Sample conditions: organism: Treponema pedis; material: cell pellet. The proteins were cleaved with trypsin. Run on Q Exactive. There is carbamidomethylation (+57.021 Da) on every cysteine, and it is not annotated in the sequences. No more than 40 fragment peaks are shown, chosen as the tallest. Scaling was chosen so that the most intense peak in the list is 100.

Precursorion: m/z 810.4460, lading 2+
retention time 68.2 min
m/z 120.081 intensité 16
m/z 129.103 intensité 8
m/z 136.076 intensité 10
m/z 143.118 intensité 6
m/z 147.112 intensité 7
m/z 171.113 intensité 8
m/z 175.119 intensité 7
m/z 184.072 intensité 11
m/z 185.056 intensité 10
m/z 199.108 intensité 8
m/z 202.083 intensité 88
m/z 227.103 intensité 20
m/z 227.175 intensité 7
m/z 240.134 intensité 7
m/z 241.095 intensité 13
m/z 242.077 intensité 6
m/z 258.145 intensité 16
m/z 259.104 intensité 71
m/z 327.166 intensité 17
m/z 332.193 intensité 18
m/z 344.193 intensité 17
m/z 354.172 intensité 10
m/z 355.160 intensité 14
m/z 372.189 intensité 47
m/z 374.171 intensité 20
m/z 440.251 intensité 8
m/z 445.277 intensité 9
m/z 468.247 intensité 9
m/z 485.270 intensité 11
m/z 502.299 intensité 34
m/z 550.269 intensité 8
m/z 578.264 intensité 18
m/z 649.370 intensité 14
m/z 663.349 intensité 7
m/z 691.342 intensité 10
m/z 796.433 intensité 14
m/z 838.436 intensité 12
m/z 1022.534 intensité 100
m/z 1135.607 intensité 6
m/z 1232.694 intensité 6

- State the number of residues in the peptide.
  The peptide is 15 residues long.

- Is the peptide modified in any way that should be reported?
  No reportable modification.

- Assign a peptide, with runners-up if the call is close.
  NSGILIPEFFGIGQK (0.99)

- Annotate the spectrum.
  120.081 -> F immonium, 129.103 -> y1-H2O, 143.118 -> internal GI-CO, 147.112 -> y1, 171.113 -> internal GI, 184.072 -> b2-H2O, 185.056 -> b2-NH3, 199.108 -> internal PE-CO, 202.083 -> b2, 227.103 -> internal PE, 227.175 -> internal IL, 241.095 -> b3-H2O, 242.077 -> b3-NH3, 258.145 -> y2-NH3, 259.104 -> b3, 332.193 -> y3, 344.193 -> a4, 354.172 -> b4-H2O, 355.160 -> b4-NH3, 372.189 -> b4, 374.171 -> internal PEF, 445.277 -> y4, 468.247 -> b5-NH3, 485.270 -> b5, 502.299 -> y5, 578.264 -> internal PEFFG, 649.370 -> y6, 691.342 -> internal PEFFGI, 796.433 -> y7, 1022.534 -> y9, 1135.607 -> y10

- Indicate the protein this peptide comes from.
  RNA polymerase sigma factor RpoD (rpoD, S5ZVE7, Treponema pedis), residues 173 to 187.

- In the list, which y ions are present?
  y1, y3, y4, y5, y6, y7, y9 and y10.

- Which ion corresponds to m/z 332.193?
  That's y3 at m/z 332.193, in other words the last 3 residues (GQK), charge 1+.

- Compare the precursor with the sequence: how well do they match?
  Theoretical m/z 810.4432; mass error +3.4 ppm.